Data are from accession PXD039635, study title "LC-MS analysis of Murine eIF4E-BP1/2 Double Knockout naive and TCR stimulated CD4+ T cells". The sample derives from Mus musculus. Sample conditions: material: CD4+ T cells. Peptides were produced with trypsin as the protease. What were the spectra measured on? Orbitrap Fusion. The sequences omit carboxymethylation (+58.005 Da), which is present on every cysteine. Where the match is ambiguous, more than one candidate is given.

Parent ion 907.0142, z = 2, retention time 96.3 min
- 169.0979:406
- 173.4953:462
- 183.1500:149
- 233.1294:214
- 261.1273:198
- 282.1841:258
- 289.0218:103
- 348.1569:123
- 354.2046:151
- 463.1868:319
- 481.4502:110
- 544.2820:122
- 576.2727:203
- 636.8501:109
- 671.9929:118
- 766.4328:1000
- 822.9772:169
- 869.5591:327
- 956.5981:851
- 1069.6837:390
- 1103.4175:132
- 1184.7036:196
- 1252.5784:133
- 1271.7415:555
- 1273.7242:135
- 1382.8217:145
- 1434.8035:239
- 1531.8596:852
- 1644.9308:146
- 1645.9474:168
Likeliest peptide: APLPYSDISGLNALLLR, probability 99%
Formula: C83H137N21O24
Monoisotopic mass: 1812.0145 Da
Matched intensity: 78%
Bond coverage: 8 of 16
Protein: GPI-anchor transamidase component PIGS (Pigs, Q6PD26)
Position in protein: 44-60
Protein's organism: Mus musculus
Order not shown by the fragments: A1-P2, G10-R17
Fragment matches: 169.0979 (b2), 233.1294 (int PY-CO), 261.1273 (int PY), 282.1841 (b3), 348.1569 (int PYS), 463.1868 (int PYSD), 576.2727 (int PYSDI), 766.4328 (y14^2), 822.9772 (y15^2), 869.5591 (y8), 956.5981 (y9), 1069.6837 (y10), 1184.7036 (y11), 1271.7415 (y12), 1434.8035 (y13), 1531.8596 (y14), 1644.9308 (y15), 1645.9474 (y15 13C)